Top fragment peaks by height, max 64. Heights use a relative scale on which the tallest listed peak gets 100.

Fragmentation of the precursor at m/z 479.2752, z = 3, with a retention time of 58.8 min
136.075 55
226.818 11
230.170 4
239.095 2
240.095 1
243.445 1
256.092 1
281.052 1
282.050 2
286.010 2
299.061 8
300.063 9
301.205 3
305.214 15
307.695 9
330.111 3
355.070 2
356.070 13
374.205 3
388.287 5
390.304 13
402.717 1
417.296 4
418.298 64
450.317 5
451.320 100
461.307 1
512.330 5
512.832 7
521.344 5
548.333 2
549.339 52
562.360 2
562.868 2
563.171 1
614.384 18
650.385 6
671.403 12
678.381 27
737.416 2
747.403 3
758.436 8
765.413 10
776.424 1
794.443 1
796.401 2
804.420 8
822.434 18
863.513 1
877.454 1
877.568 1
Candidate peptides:
  [TMTpro]-LMESGYK[TMTpro] | 99%
Mods: a TMTpro tag on the N-terminus and a TMTpro tag on K7
Molecular formula: C52[13C]14H108N10[15N]4O18S
Cleavages seen: 6 of 6
Species: Bdellovibrio bacteriovorus
Neutral mass: 1434.804 Da
Peak identities:
imm. Y: 136.075
intact tag: 305.214
y(2)++: 307.695
a(1): 390.304
b(1): 418.298
y(1): 451.320
a(2): 521.344
b(2): 549.339
y(2): 614.384
a(3): 650.385
y(3): 671.403
b(3): 678.381
a(4): 737.416
b(4)-H2O: 747.403
y(4): 758.436
b(4): 765.413
a(5): 794.443
b(5)-H2O: 804.420
b(5): 822.434

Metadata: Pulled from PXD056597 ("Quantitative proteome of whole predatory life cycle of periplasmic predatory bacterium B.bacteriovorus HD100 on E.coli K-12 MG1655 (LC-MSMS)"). Source organism: Bdellovibrio bacteriovorus HD100. Recorded for this sample: strain: HD100 and K-12 MG1655; material: cell pellet; genotype: wild type; medium: Ca/HEPES buffer. Proteolysis was carried out with trypsin. Instrument used: Orbitrap Fusion Lumos.